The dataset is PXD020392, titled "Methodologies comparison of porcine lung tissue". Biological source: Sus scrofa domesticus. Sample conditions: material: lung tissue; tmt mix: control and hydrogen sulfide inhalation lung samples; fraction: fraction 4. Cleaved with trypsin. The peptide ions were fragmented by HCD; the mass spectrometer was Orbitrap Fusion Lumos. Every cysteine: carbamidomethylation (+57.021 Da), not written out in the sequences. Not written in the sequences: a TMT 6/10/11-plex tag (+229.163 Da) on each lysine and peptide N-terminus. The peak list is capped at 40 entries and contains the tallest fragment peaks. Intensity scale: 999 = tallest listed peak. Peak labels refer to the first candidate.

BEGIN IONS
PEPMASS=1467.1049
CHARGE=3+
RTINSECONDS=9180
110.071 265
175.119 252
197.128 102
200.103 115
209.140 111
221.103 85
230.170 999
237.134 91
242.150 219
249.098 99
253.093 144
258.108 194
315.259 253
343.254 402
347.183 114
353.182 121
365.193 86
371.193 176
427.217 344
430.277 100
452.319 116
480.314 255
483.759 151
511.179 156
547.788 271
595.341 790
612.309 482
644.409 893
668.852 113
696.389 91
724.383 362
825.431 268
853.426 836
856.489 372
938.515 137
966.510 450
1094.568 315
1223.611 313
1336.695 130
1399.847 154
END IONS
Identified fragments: 230.170 cleaved tag; 644.409 y6; 853.426 b5; 595.341 b3; 612.309 b8(2+); 966.510 b6; 343.254 b1; 856.489 y8; 724.383 b4; 427.217 b5(2+); 1094.568 b7; 1223.611 b8; 547.788 b7(2+); 825.431 a5; 110.071 Imm-H; 480.314 b2; 315.259 a1; 175.119 y1; 242.150 int(IQ); 258.108 int(QE); 371.193 int(EIQ); 511.179 int(HDEE); 1399.847 y11; 483.759 b6(2+); 253.093 int(HD); 938.515 a6; 1336.695 b9; 353.182 int(EIQ-H2O); 452.319 a2; 200.103 int(QA); 668.852 b9(2+); 209.140 int(HV-CO); 430.277 y4; 696.389 a4; 237.134 int(HV); 365.193 int(QHV)
Proposed peptide: LHDEEIQELQAQIQEQHVQIDMDVSKPDLTAALR
Posterior probability: 90%
Modified residues: only the fixed ones; Molecular formula: C184[13C]8H314N50[15N]2O63S; Theoretical neutral mass: 4398.2895 Da; Error: +0.8 ppm; Intensity explained: 96%; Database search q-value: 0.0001; Neutral mass: 4398.293 Da; Stretches of unproven order: Q10-D23, V24-K26, P27-D28, L29-T30, A31-L33